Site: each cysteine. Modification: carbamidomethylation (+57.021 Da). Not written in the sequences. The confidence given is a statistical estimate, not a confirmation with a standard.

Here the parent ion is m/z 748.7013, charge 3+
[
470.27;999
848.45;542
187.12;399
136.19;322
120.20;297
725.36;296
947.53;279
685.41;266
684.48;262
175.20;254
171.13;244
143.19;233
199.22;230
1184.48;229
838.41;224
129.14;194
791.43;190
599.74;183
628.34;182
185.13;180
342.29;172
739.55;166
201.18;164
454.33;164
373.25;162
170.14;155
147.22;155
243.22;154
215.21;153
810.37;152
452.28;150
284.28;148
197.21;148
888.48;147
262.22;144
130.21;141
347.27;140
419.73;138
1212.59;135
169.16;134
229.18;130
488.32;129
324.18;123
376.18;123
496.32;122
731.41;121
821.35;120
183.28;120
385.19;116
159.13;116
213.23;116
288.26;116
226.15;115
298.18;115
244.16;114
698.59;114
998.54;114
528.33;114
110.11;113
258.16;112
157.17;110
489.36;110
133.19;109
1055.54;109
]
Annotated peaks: 470.27: y4 | 848.45: y8 | 187.12: y3++ | 136.19: immonium Y | 725.36: b7 | 947.53: y9 | 1184.48: b11 | 838.41: b8 | 129.14: y1-H2O | 791.43: y7 | 628.34: y6 | 373.25: y3 | 147.22: y1 | 452.28: y4-H2O | 496.32: b5 | 298.18: a3 | 998.54: b9 | 528.33: b10++ | 258.16: y2-H2O | 1055.54: b10
Leading candidate: IPDAVDNICGEIVGYGTPPEK - 98%
Formula: C98H154N24O34S
Calculated monoisotopic mass: 2243.0780 Da
Share of listed intensity explained: 42%
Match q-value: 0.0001
Organism: Salmonella phage
Stretches of unproven order: I1-V5, D6-N7, G16-T17, P19-E20

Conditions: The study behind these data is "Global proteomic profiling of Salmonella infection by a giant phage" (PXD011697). Taxonomy: Salmonella phage SPN3US. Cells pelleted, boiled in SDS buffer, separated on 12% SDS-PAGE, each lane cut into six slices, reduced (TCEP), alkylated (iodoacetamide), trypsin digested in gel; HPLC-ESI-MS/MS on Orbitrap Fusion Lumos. Recorded for this sample: material: cells; medium: M9CA medium with glucose. Peptides were produced with trypsin as the protease. Spectrometer: Orbitrap Fusion Lumos. Fragment m/z values are accurate only to about 0.5.